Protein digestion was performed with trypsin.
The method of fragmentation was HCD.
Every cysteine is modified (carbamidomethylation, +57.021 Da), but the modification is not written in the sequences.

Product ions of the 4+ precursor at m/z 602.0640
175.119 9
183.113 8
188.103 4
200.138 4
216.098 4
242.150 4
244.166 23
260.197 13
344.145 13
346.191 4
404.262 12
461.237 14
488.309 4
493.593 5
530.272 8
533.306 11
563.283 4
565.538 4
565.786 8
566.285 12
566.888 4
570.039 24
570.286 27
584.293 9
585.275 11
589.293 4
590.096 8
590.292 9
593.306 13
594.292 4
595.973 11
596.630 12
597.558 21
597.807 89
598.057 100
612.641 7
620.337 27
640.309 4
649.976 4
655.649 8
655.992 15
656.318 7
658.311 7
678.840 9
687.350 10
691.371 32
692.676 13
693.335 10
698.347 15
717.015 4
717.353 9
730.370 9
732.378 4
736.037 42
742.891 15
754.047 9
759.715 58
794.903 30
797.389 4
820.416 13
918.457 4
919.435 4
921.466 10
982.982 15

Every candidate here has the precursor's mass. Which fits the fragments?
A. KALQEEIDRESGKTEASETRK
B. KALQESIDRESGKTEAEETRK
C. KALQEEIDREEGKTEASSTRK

The peptide is KALQEEIDRESGKTEASETRK (A). Matched b and y ion counts: 21 for A, 10 for B and 11 for C.

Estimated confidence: high
Peaks accounted for: 183.113 (b2-NH3) | 200.138 (b2) | 242.150 (int. LQ) | 346.191 (y6^2+) | 404.262 (y3) | 461.237 (y8^2+) | 493.593 (y13^3+) | 533.306 (y4) | 570.039 (y20^4+) | 570.286 (y20^4+ isotope) | 595.973 (b16^3+) | 597.558 (precursor-H2O^4+) | 597.807 (precursor-NH3^4+) | 598.057 (precursor-NH3^4+ isotope) | 612.641 (y16^3+) | 620.337 (y5) | 655.649 (y17^3+) | 678.840 (b12^2+) | 691.371 (y6) | 698.347 (y18^3+) | 736.037 (y19^3+) | 742.891 (b13^2+) | 759.715 (y20^3+) | 797.389 (y14^2+) | 820.416 (y7) | 918.457 (y16^2+) | 921.466 (y8) | 982.982 (y17^2+)